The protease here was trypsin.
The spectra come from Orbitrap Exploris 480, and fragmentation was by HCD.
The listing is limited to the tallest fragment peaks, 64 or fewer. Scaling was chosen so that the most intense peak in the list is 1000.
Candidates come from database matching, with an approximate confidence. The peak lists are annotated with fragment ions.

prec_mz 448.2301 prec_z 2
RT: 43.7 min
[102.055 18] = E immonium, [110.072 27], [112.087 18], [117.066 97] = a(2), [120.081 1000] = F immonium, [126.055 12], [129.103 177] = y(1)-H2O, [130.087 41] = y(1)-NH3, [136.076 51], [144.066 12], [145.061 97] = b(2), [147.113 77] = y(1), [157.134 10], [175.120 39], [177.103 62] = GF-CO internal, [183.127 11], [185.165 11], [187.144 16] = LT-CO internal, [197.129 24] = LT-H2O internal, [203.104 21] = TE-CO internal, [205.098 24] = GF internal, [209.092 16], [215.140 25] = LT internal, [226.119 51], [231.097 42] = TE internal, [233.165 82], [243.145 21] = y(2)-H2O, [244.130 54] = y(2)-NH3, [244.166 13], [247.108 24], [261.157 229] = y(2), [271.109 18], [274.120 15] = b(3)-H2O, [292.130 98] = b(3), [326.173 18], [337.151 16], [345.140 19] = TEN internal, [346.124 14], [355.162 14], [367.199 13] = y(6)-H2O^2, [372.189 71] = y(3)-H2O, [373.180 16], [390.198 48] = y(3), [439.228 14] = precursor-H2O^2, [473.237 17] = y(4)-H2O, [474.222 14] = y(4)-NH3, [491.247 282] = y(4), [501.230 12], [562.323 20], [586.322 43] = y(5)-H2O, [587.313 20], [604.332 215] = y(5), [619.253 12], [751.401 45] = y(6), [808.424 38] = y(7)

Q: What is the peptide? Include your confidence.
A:
#1 SGFLTENK, probability 99%

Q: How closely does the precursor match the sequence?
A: The error is +1.1 ppm, given a calculated m/z of 448.2296.

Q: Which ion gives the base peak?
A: m/z 120.081 represents F immonium, namely the immonium ion of phenylalanine.